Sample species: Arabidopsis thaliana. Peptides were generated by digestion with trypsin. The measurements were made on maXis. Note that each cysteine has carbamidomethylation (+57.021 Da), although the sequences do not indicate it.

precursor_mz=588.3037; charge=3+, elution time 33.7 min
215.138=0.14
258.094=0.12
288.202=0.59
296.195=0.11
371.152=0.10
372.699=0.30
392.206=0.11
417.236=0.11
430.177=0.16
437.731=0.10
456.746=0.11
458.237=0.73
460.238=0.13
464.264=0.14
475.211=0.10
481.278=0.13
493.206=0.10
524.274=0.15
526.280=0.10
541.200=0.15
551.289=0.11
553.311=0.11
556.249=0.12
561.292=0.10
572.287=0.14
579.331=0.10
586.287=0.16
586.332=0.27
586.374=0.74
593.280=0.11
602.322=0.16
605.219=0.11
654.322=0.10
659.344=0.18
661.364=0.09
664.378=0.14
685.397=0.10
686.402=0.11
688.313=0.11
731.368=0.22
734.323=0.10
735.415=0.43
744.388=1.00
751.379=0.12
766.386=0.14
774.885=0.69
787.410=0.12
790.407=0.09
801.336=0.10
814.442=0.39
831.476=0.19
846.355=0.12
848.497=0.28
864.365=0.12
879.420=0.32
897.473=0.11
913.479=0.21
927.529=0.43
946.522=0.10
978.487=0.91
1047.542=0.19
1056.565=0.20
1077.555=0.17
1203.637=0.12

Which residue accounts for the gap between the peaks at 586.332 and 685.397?
The gap equals 99.065 and corresponds to valine (V), which has a residue mass of 99.068.

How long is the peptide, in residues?
16 amino acid residues.

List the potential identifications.
TLSGSNFEIEVKPADR 0.99

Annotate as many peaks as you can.
458.237 = y4, 774.885 = y14++, 927.529 = y8, 814.442 = y7, 586.332 = y5, 731.368 = y13++, 1056.565 = y9, 659.344 = y11++, 602.322 = y10++, 766.386 = y14-NH3++, 464.264 = y8++, 215.138 = b2, 1203.637 = y10, 685.397 = y6
Probable co-eluting peptide: VNSHILALPAPDGTVQK, charge 3, m/z 587.33; its peaks: 551.289 = b5, 664.378 = b6, 735.415 = b7, 744.388 = y7, 848.497 = b8